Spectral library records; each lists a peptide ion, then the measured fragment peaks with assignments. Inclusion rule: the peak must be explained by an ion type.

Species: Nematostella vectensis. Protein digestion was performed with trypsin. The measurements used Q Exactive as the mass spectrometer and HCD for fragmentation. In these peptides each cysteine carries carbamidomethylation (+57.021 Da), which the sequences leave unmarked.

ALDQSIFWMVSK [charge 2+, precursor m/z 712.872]
101.071	11	Q immonium
120.081	100	F immonium
129.102	51	y1-18
147.113	40	y1
157.134	90	a2
159.091	73	W immonium
185.129	56	b2
216.134	11	y2-18
234.145	14	y2
333.213	13	y3
464.254	11	y4
650.335	15	y5
797.395	34	y6
910.475	11	y7
1240.605	11	y10
Confidence: 0.90

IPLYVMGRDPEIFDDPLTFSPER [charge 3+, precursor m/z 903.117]
211.144	63	b2
324.228	12	b3
374.207	24	int(PLY)
401.213	11	y3
459.296	8	a4
464.749	7	y8-18(2+)
473.275	15	int(PLYV)
473.754	13	y8(2+)
487.287	8	b4
488.246	15	y4
579.781	13	y10-18(2+)
586.361	7	b5
604.316	6	int(PLYVM)
635.315	23	y5
692.868	7	b12(2+)
736.367	30	y6
823.913	5	b14(2+)
849.444	13	y7
881.431	9	b15(2+)
929.954	7	b16(2+)
930.457	10	b16(2+) iso1
946.497	100	y8
995.978	18	y17(2+)
1111.032	31	y19(2+)
1176.538	32	y10
1192.566	49	y20(2+)
1249.119	26	y21(2+)
1271.644	23	b11
1297.636	13	y22(2+)
1323.617	23	y11
1662.804	9	y14
1761.870	8	b15
Confidence: 0.99

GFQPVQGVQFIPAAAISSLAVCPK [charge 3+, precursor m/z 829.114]
177.103	30	a2
185.129	8	int(AI)
197.129	4	int(PV)
205.098	23	b2
226.155	10	y2-18
240.134	59	int(PAA)
244.166	47	y2
260.107	9	int(VC)
276.135	11	int(FQ)
285.156	14	int(VQG)
311.171	50	int(PAAA)
325.186	22	int(QPV)
333.155	24	b3
382.209	7	int(PVQG)
404.196	78	y3
413.216	5	int(QGVQ)
424.255	19	int(PAAAI)
432.222	8	int(GVQF)
481.277	18	int(PVQGV)
503.265	30	y4
511.288	5	int(PAAAIS)
529.279	11	b5
574.302	50	y5
609.339	18	int(PVQGVQ)
642.851	24	y13(2+)
657.337	12	b6
687.386	24	y6
756.401	33	y7-18
774.418	50	y7
813.424	18	b8
861.449	96	y8
941.480	25	b9
974.531	33	y9
1045.570	26	y10
1071.532	8	b10-17
1088.554	30	b10
1116.608	21	y11
1184.609	10	b11-17
1201.632	47	b11
1284.698	100	y13
Confidence: 0.99

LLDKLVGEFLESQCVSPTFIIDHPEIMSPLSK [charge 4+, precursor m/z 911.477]
334.140	10	int(GEF)
444.281	27	y4
531.317	16	y5
583.380	17	b5
682.450	32	b6
868.515	29	b8
947.496	14	y17-18(2+)
947.978	17	y17-17(2+)
956.495	100	y17(2+)
1001.535	40	y9
1006.032	52	y18(2+)
1015.581	41	b9
1086.048	52	y19(2+)
1128.665	20	b10
1138.580	18	y10
1141.557	20	y20-17(2+)
1193.587	22	y21(2+)
1253.618	19	y11
1366.707	20	y12
Confidence: 0.99